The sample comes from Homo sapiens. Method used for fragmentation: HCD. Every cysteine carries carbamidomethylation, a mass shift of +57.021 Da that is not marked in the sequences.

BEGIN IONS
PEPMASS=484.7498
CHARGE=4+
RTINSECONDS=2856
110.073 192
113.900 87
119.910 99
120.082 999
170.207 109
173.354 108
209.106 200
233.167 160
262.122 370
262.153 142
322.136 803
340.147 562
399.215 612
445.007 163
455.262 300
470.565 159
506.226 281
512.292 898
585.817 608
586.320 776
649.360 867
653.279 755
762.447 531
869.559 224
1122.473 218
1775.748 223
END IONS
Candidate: HAMPSEIFNFLHLHSR 0.99
Modified residues: none; Molecular formula: C88H130N26O22S; Intensity explained: 77%; Protein match: Alpha-2,8-sialyltransferase 8E (ST8SIA5, O15466); Species: Homo sapiens; Observed mass: 1934.970 Da
Peaks accounted for: 110.073 imm H | 120.082 imm F | 209.106 b2 | 262.122 int. FN | 262.153 y2 | 322.136 b3-H2O | 340.147 b3 | 399.215 y3 | 455.262 y7 2+ | 506.226 b5-H2O | 585.817 y9 2+ | 586.320 y9 2+ 13C | 649.360 y5 | 653.279 b6 | 762.447 y6